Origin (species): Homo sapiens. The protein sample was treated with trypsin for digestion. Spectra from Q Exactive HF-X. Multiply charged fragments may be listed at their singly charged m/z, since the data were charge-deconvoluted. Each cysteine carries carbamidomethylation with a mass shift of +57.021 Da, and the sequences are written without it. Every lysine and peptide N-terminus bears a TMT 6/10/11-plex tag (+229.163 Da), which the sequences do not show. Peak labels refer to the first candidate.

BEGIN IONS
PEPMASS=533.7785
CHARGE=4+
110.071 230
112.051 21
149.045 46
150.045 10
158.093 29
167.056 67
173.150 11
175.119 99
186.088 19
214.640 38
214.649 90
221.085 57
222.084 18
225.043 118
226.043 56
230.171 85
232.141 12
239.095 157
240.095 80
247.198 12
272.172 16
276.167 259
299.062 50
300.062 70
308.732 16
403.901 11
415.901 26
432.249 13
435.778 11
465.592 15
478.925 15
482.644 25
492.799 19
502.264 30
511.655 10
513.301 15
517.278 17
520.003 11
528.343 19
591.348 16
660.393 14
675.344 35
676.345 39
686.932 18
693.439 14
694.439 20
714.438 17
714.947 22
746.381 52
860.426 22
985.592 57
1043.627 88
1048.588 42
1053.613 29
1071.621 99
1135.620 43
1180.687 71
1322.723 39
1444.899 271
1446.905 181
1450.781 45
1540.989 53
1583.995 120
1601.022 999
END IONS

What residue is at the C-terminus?
The residue is arginine (R).

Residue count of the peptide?
15 residues.

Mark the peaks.
  110.071 immonium H
  158.093 y1-NH3
  175.119 y1
  230.171 intact tag
  276.167 y2
  675.344 y6
  746.381 y7
  860.426 y8
  1048.588 b5
  1071.621 b6-CH4SO
  1135.620 b6
  1322.723 b8-CH4SO
  1450.781 b10-CH4SO

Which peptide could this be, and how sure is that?
M(ox)KAENSHNAGQVDTR
Probability correct: 99%
Close rivals: nothing close

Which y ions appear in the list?
y1, y2, y6, y7 and y8.

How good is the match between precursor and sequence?
The expected m/z is 533.7784, making the error +0.1 ppm.

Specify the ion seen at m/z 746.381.
The signal at m/z 746.381 is annotated y7: the last 7 residues (AGQVDTR), charge 1+.

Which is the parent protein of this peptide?
Ankyrin repeat and KH domain-containing protein 1 (ANKHD1, Q8IWZ3), residues 193 to 207.